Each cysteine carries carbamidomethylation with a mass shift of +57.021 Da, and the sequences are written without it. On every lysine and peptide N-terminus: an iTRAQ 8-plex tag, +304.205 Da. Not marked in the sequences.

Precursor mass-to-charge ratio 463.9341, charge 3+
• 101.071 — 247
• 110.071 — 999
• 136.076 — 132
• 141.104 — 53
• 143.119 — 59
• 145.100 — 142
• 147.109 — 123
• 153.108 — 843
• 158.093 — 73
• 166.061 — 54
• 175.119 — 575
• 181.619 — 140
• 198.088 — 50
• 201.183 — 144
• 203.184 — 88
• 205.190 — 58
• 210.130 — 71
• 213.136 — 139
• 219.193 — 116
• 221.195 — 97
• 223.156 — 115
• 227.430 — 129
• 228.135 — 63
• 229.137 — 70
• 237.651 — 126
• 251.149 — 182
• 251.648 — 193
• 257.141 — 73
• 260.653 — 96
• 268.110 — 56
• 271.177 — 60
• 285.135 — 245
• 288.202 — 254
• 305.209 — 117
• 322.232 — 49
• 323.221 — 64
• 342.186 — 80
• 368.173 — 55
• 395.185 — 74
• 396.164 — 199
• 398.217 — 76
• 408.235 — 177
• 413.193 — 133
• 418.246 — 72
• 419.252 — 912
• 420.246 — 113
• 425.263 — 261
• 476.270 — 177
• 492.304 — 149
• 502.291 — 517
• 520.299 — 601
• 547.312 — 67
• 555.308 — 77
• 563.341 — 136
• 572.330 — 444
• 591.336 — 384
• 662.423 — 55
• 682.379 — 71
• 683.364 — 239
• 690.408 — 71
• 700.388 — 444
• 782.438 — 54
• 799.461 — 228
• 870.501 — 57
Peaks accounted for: 175.119: y1, 288.202: y2, 425.263: y3, 213.136: y3^2, 572.330: y4, 700.388: y5, 799.461: y6, 870.501: y7, 419.252: b1, 520.299: b2, 591.336: b3, 690.408: b4, 158.093: y1-NH3, 271.177: y2-NH3, 408.235: y3-NH3, 555.308: y4-NH3, 683.364: y5-NH3, 342.186: y5-NH3^2, 782.438: y6-NH3, 502.291: b2-H2O, 492.304: a2, 563.341: a3, 223.156: int(HL-CO), 228.135: int(VQ), 251.149: int(HL), 257.141: int(FH-CO), 285.135: int(FH), 398.217: int(FHL), 413.193: int(QFH), 101.071: imm Q, 110.071: imm H
Plausible peptides:
1. NTAVQFHLR, 99%
Elemental formula: C55[13C]7H100N19[15N]O16; Error: -1.9 ppm; Bonds covered: 8 of 8; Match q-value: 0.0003; Measured neutral mass: 1388.780 Da; Order not shown by the fragments: none

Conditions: The sample derives from Capra hircus. Sample conditions: strain: Anhui white goat; material: ovary; itraq mix: prepubertal and pubertal ovaries. The sample was digested using trypsin. Source instrument: Q Exactive HF.